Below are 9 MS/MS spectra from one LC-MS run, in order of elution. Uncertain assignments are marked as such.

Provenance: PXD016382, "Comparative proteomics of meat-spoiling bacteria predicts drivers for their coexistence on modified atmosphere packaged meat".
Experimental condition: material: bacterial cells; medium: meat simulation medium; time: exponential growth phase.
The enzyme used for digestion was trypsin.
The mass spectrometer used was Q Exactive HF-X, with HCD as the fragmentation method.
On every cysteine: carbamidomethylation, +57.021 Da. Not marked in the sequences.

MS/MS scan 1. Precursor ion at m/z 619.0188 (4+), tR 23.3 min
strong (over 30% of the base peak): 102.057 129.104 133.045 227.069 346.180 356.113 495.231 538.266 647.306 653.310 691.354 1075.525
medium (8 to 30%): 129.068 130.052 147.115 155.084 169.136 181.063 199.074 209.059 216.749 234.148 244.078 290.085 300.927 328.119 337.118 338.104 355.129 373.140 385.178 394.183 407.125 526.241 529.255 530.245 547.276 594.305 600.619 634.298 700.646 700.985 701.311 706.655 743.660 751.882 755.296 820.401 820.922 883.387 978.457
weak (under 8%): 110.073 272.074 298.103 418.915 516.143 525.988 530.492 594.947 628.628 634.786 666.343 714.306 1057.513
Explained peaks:
* 147.12 = y1 +K
* 234.15 = y2 +S
* 394.18 = y3 +C
* 495.23 = y4 +T
* 594.31 = y5 +V
* 691.35 = y6 +P
* 346.18 = y6^2+
* 820.40 = y7 +E
* 1075.53 = y10 +PGT
* 538.27 = y10^2+
* 666.34 = y13^2+ +GAK
* 751.88 = y15^2+ +GN
* 547.28 = y16^3+ +H
* 600.62 = y17^3+ +C
* 634.30 = y18^3+ +T
* 653.31 = y19^3+ +G
* 706.66 = y20^3+ +C
* 530.25 = y20^4+
* 227.07 = b2 +ED[-18.0106]
* 356.11 = b3 +E
* 516.14 = b4 +C
* 129.10 = y1-18
* 1057.51 = y10-18
* 529.26 = y10-18^2+
* 209.06 = b2-18
* 338.10 = b3-18
* 102.06 = a1
* 199.07 = a2
* 328.12 = a3
* 129.07 = GA internal
* 155.08 = PG internal
* 272.07 = EC-18 internal
* 290.09 = EC internal
* 298.10 = CH internal
* 385.18 = PGTE internal
* 110.07 = immonium H
* 133.05 = immonium C(cam)
* 530.49 = y20^4+ iso1
Likeliest peptide: ED[-18.0106]ECGTCHGNGAKPGTEPVTCSK [0.55] / E[-18.0106]DECGTCHGNGAKPGTEPVTCSK [0.25] / another sequence or form [0.20]
Same sequence; the site is what is uncertain.

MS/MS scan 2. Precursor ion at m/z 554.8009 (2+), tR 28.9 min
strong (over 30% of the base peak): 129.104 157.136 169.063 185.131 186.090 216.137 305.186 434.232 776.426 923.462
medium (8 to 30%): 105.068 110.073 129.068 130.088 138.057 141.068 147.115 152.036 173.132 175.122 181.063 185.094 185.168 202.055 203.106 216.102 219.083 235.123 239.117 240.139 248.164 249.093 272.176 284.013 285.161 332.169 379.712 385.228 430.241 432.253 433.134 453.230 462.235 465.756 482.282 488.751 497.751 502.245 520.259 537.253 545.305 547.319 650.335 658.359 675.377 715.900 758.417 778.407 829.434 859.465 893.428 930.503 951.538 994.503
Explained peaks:
* 147.12 = y1 +K
* 248.16 = y2 +T
* 305.19 = y3 +G
* 434.23 = y4 +E
* 547.32 = y5 +I
* 675.38 = y6 +Q
* 776.43 = y7 +T
* 923.46 = y8 +M[+15.9949]
* 462.24 = y8^2+
* 994.50 = y9 +A
* 497.75 = y9^2+
* 185.13 = b2 +LA
* 332.17 = b3 +M[+15.9949]
* 129.10 = y1-18
* 130.09 = y1-17
* 758.42 = y7-18
* 379.71 = y7-18^2+
* 859.47 = y8-64
* 453.23 = y8-18^2+
* 930.50 = y9-64
* 465.76 = y9-64^2+
* 488.75 = y9-18^2+
* 157.14 = a2
Likeliest peptide: LAM[+15.9949]TQIEGTK isolated at M+1 [0.99]
Backbone bonds with an ion: 9 of 9 | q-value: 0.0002

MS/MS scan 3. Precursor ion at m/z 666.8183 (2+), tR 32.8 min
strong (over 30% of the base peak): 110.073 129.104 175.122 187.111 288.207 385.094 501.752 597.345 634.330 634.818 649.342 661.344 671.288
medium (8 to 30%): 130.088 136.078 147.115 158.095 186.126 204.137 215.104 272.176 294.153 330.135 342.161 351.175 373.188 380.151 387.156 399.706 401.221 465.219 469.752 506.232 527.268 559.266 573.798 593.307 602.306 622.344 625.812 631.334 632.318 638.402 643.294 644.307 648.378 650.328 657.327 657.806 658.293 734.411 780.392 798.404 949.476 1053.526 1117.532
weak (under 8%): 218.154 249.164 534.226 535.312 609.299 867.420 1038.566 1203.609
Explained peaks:
* 147.12 = y1 +K
* 204.14 = y2 +G
* 351.18 = y3 +M[+15.9949]
* 465.22 = y4 +N
* 661.34 = y6 +PV
* 798.40 = y7 +H
* 399.71 = y7^2+
* 501.75 = y9^2+ +GF
* 1117.53 = y10 +D
* 559.27 = y10^2+
* 215.10 = b2 +DV
* 330.14 = b3 +D
* 387.16 = b4 +G
* 534.23 = b5 +F
* 671.29 = b6 +H
* 867.42 = b8 +PV
* 129.10 = y1-18
* 130.09 = y1-17
* 186.13 = y2-18
* 401.22 = y4-64
* 597.35 = y6-64
* 469.75 = y9-64^2+
* 1053.53 = y10-64
* 527.27 = y10-64^2+
* 187.11 = a2
* 506.23 = a5
* 643.29 = a6
* 657.81 = prec-17^2+
* 342.16 = GFH internal
* 110.07 = immonium H
Likeliest peptide: DVDGFHPVNM[+15.9949]GK isolated at M+1 [0.99]
Backbone bonds with an ion: 9 of 11 | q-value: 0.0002

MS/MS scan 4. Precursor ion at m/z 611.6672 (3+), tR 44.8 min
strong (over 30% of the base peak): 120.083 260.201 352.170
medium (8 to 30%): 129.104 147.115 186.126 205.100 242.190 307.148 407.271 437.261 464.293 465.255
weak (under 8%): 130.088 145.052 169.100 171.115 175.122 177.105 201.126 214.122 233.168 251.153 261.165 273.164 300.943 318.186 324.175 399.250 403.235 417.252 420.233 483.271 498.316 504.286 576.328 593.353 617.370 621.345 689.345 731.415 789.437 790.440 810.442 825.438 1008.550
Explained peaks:
* 175.12 = y1 +R
* 403.24 = y3 +LD
* 504.29 = y4 +T
* 617.37 = y5 +I
* 731.42 = y6 +N
* 689.35 = y12^2+
* 214.12 = b2 +NV
* 186.13 = a2
Likeliest peptide: NVLKPM[+15.9949]DSSLNITLDR isolated at M+1 [0.90]
Backbone bonds with an ion: 7 of 15 | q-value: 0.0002

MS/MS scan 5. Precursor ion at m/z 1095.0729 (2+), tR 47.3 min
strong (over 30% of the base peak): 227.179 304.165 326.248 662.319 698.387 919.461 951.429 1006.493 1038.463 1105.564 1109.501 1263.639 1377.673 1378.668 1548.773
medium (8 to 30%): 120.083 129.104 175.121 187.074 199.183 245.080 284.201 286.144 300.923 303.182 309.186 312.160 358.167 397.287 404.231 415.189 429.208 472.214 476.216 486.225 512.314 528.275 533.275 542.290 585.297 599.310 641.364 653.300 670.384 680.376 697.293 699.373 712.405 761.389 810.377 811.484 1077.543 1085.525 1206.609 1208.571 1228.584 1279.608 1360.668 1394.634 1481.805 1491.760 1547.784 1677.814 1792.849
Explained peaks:
* 175.12 = y1 +R
* 303.18 = y2 +Q
* 404.23 = y3 +T
* 533.28 = y4 +E
* 662.32 = y5 +E
* 761.39 = y6 +V
* 919.46 = y8 +GT
* 1006.49 = y9 +S
* 1105.56 = y10 +V
* 1206.61 = y11 +T
* 1263.64 = y12 +G
* 1378.67 = y13 +N[+0.9840]
* 1491.76 = y14 +I
* 1548.77 = y15 +G
* 1677.81 = y16 +E
* 1792.85 = y17 +D
* 227.18 = b2 +IL
* 326.25 = b3 +V
* 397.29 = b4 +A
* 512.31 = b5 +D
* 641.36 = b6 +E
* 698.39 = b7 +G
* 680.38 = b7-18
* 199.18 = a2
* 670.38 = a7
* 187.07 = AD internal
* 245.08 = DE internal
* 284.20 = LVA internal
* 286.14 = VAD internal
* 358.17 = VEE internal
* 415.19 = VADE internal
Likeliest peptide: ILVADEGIN[+0.9840]GTVSGTVEETQR [0.90]
Error: +20.7 ppm | Backbone bonds with an ion: 18 of 20

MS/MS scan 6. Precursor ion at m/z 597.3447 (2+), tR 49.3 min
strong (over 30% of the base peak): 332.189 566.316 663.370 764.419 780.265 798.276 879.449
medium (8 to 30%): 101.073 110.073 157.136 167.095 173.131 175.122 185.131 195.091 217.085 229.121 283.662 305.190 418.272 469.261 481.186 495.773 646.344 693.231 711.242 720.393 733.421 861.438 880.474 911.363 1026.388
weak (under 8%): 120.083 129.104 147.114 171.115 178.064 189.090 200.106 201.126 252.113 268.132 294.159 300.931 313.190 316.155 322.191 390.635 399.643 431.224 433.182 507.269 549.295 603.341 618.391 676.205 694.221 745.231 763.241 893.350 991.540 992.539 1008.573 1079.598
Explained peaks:
* 147.11 = y1 +K
* 305.19 = y3 +GT
* 418.27 = y4 +I
* 618.39 = y6 +SI
* 733.42 = y7 +D
* 1079.60 = y10 +AQF
* 185.13 = b2 +LA
* 313.19 = b3 +Q
* 129.10 = y1-18
* 495.77 = y9-18^2+
* 157.14 = a2
* 101.07 = immonium Q
* 120.08 = immonium F
Likeliest peptide: LAQFDSIIGTK isolated at M+1 [0.90]
Backbone bonds with an ion: 8 of 10 | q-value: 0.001

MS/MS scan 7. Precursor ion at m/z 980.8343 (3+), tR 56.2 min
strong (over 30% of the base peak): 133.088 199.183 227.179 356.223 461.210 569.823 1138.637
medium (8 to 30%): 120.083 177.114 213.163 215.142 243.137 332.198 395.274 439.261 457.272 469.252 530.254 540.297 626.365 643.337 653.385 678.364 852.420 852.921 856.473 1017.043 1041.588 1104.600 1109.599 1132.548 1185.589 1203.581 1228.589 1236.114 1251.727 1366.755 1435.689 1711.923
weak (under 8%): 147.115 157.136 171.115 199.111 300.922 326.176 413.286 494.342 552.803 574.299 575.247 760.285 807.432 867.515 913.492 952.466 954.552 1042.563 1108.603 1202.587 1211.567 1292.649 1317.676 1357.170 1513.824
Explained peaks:
* 147.12 = y1 +K
* 332.20 = y3 +GQ
* 540.30 = y5 +AH
* 653.39 = y6 +L
* 867.52 = y8 +TI
* 954.55 = y9 +S
* 1041.59 = y10 +S
* 1138.64 = y11 +P
* 569.82 = y11^2+
* 1251.73 = y12 +L
* 626.37 = y12^2+
* 1366.76 = y13 +D
* 1513.82 = y14 +F
* 1711.92 = y16 +PT
* 856.47 = y16^2+
* 913.49 = y17^2+ +N
* 1185.59 = y22^2+
* 1236.11 = y23^2+ +T
* 1292.65 = y24^2+ +L
* 1357.17 = y25^2+ +E
* 227.18 = b2 +LL
* 356.22 = b3 +E
* 1228.59 = b11
* 1211.57 = b11-17
* 199.18 = a2
* 171.12 = PT-28 internal
* 199.11 = PT internal
* 215.14 = LT internal
* 243.14 = LE internal
* 326.18 = DLP internal
* 457.27 = LELT internal
* 461.21 = PTFD internal
* 574.30 = PTFDL internal
* 120.08 = immonium F
Likeliest peptide: LLELTGDDEQNPTFDLPSSTILAHGQK isolated at M+1 [0.90]
Backbone bonds with an ion: 17 of 26 | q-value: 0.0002

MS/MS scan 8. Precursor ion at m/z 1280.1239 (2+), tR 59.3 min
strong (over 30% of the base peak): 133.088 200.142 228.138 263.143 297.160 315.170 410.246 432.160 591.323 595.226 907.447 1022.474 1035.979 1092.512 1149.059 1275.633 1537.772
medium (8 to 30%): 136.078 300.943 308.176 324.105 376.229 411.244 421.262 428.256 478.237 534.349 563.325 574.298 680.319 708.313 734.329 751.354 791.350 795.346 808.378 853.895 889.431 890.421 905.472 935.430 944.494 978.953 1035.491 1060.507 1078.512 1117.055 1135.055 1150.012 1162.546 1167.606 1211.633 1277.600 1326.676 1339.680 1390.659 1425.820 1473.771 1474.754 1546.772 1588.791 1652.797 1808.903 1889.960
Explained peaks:
* 263.14 = y2 +PF
* 376.23 = y3 +I
* 1167.61 = y10
* 1537.77 = y14
* 1652.80 = y15 +D
* 1808.90 = y17 +GV
* 228.14 = b2 +NI
* 315.17 = b3 +S
* 428.26 = b4 +L
* 591.32 = b5 +Y
* 751.35 = b6 +C
* 808.38 = b7 +G
* 907.45 = b8 +V
* 1022.47 = b9 +D
* 1277.60 = b12 +PTG
* 1092.51 = b20^2+
* 1149.06 = b21^2+ +I
* 1473.77 = y14-64
* 1588.79 = y15-64
* 297.16 = b3-18
* 410.25 = b4-18
* 574.30 = b5-17
* 734.33 = b6-17
* 791.35 = b7-17
* 889.43 = b8-18
* 890.42 = b8-17
* 200.14 = a2
* 563.33 = a5
* 308.18 = HIG internal
* 324.11 = YC internal
* 421.26 = IGHL internal
* 432.16 = CGVD internal
* 136.08 = immonium Y
Likeliest peptide: NISLYCGVDPTGDSM[+15.9949]HIGHLIPF [0.95]
Error: +15.6 ppm | Backbone bonds with an ion: 12 of 22 | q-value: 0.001 | Peptide ends: one end was not made by the enzyme

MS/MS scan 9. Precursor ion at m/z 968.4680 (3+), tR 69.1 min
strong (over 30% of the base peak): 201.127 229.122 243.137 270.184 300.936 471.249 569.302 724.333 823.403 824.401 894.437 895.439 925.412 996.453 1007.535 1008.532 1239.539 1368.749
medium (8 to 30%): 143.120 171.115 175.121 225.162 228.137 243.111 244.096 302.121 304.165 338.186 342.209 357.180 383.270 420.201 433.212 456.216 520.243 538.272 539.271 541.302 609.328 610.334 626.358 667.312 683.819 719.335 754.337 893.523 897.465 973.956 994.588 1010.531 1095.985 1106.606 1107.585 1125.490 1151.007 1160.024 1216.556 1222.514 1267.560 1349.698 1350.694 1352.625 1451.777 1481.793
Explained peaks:
* 175.12 = y1 +R
* 304.17 = y2 +E
* 520.24 = y4 +SE
* 667.31 = y5 +F
* 925.41 = y8 +GNS
* 996.45 = y9 +A
* 1125.49 = y10 +E
* 1239.54 = y11 +N
* 1352.63 = y12 +L
* 895.44 = y24^3+
* 433.21 = b4
* 1267.56 = b11
* 1222.51 = y11-17
* 302.12 = b3-18
* 243.11 = AGN internal
* 357.18 = LNE internal
Likeliest peptide: MSTLYDQALEDVALLNEAGNSFSEER isolated at M+1 [0.90]
Backbone bonds with an ion: 12 of 25 | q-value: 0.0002